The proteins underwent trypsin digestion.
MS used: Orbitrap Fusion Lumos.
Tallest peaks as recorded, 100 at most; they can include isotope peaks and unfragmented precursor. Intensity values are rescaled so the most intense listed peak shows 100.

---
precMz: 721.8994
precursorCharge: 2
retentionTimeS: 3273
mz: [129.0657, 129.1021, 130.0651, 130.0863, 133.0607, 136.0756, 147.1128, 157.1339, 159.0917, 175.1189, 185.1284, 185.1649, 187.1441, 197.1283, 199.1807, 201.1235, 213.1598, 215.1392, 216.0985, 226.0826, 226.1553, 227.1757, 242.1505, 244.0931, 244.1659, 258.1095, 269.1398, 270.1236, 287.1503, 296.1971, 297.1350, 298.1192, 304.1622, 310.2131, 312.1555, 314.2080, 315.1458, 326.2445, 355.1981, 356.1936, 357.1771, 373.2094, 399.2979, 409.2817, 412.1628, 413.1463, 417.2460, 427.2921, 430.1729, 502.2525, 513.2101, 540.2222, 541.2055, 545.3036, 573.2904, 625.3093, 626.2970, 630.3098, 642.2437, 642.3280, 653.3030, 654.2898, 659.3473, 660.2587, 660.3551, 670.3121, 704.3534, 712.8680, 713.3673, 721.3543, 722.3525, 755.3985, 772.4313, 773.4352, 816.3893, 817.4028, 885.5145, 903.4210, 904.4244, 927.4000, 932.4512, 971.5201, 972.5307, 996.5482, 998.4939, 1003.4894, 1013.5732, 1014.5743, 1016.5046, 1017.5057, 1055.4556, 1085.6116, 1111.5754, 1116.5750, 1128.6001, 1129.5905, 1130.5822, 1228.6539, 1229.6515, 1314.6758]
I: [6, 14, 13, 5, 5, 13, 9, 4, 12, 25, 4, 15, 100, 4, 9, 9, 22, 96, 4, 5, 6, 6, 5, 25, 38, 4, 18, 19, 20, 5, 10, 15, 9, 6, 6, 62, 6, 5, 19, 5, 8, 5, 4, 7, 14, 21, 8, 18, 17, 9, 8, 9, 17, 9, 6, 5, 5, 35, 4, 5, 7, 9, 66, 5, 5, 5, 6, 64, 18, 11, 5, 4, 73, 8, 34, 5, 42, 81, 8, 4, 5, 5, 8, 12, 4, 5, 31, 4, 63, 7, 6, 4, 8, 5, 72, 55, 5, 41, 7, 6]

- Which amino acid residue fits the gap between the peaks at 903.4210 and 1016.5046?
  The residue matching the gap of 113.0836 is leucine or isoleucine (L/I), residue mass 113.0841.

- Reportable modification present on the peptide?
  Nope.

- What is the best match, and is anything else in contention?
    TIVLLSWGAEEPK, very strong

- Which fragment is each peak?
    129.0657 int. GA
  129.1021 y1-H2O
  130.0863 y1-NH3
  147.1128 y1
  159.0917 immonium W
  185.1649 int. IV-CO
  187.1441 a2
  197.1283 b2-H2O
  199.1807 int. LL-CO
  201.1235 int. LS
  213.1598 int. IV
  215.1392 b2
  226.1553 y2-H2O
  227.1757 int. LL
  244.1659 y2
  258.1095 int. GAE
  296.1971 b3-H2O
  314.2080 b3
  315.1458 int. WGA
  326.2445 int. IVL
  355.1981 y3-H2O
  373.2094 y3
  399.2979 a4
  409.2817 b4-H2O
  427.2921 b4
  502.2525 y4
  573.2904 y5
  630.3098 y6
  816.3893 y7
  903.4210 y8
  904.4244 y8 M+1
  998.4939 y9-H2O
  1016.5046 y9
  1017.5057 y9 M+1
  1111.5754 y10-H2O
  1228.6539 y11
  1229.6515 y11 M+1

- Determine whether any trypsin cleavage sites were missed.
  None present.